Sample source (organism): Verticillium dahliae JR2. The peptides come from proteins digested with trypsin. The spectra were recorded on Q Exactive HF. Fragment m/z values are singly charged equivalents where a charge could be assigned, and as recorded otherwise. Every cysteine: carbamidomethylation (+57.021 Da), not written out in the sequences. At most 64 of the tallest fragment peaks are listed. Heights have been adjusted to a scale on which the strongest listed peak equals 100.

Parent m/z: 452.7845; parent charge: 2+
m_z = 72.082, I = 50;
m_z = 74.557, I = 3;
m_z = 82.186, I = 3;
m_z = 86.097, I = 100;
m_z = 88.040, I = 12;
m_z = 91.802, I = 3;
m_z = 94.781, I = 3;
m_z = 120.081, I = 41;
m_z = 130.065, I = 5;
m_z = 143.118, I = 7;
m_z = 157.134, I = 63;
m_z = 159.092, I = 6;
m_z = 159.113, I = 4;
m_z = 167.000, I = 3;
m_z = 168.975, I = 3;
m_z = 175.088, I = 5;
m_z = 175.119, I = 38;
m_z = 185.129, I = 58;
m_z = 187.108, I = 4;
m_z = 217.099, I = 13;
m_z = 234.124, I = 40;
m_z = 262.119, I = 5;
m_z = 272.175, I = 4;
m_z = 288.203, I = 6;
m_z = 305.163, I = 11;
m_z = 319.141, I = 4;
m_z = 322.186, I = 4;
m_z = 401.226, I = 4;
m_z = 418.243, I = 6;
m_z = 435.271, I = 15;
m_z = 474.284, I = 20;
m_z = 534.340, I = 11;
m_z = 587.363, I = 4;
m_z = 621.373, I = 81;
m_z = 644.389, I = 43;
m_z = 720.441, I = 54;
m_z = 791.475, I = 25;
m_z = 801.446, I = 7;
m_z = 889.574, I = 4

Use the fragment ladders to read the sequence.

Precursor m/z 452.7845, charge 2+, neutral mass 903.554 Da.

Reading the y ions from the C-terminus, with water plus a proton (19.018) as the start:
y1 175.119: +156.101 = R
y2 322.186: +147.067 = F
y3 435.271: +113.085 = L/I
y4 534.340: +99.069 = V
y5 621.373: +87.033 = S
y6 720.441: +99.068 = V
y7 791.475: +71.034 = A
Last y -> MH+ (whole peptide): 113.09 = L/I

Peptide match LAVSVLFR; calc. mass 903.554 Da. The steps do not tell L from I, so the letters chosen there are not shown by the ladders.

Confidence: near certain
Ion assignments: imm V 72.082 | imm L/I 86.097 | imm F 120.081 | a2+ 157.134 | int VS-CO 159.113 | y1+ 175.119 | b2+ 185.129 | int VS 187.108 | y2-NH3+ 305.163 | y2+ 322.186 | y3-NH3+ 418.243 | y3+ 435.271 | y4+ 534.340 | y5+ 621.373 | y6+ 720.441 | y7+ 791.475